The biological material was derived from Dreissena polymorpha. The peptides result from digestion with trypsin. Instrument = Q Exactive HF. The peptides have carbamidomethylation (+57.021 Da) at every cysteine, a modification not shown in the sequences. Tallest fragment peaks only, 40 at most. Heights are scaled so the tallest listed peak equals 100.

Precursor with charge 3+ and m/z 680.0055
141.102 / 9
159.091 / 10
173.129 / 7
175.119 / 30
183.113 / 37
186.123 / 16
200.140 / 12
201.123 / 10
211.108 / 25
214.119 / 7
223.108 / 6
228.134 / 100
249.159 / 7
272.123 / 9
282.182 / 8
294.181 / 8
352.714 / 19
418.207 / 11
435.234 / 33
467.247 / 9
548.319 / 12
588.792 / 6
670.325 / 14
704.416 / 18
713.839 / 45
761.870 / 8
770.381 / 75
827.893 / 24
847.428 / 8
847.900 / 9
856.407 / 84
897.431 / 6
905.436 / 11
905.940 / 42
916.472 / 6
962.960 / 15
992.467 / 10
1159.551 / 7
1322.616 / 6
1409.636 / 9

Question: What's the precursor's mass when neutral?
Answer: It comes to 2036.995 Da, via (m/z − 1.00728) × 3.

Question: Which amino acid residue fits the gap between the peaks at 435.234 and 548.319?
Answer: The two peaks differ by 113.085; this matches leucine or isoleucine (L/I), residue mass 113.084.

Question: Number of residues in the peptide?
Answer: It contains 17 residues.

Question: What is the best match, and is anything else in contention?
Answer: LNVGDISYNENDRIPYR
Match probability: 99%

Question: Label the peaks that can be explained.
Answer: b2 (228.134); y14^2 (856.407); y12^2 (770.381); y11^2 (713.839); y15^2 (905.940); int(IS-H2O) (183.113); y3 (435.234); y1 (175.119); b2-NH3 (211.108); y13^2 (827.893); y5^2 (352.714); y5 (704.416); int(NV-CO) (186.123); y16^2 (962.960); y10^2 (670.325); y4 (548.319); a2 (200.140); y3-NH3 (418.207); int(IS) (201.123); int(VGD) (272.123); y11-NH3 (1409.636); y7^2 (467.247); y12-NH3^2 (761.870); int(IS-CO) (173.129); y9-NH3 (1159.551); int(NV) (214.119); y15-NH3^2 (897.431); y9^2 (588.792); y10-NH3 (1322.616)

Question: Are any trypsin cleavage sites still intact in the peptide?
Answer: Missed cleavage count: 1; located after R13.

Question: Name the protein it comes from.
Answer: C1q domain-containing protein (DPMN_192722, A0A9D4BH43), residues 119 to 135.

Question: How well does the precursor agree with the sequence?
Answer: +1.5 ppm, based on a calculated m/z of 680.0045.

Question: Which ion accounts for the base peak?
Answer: m/z 228.134 is assigned as b2, that is, the first 2 residues (LN), charge 1+.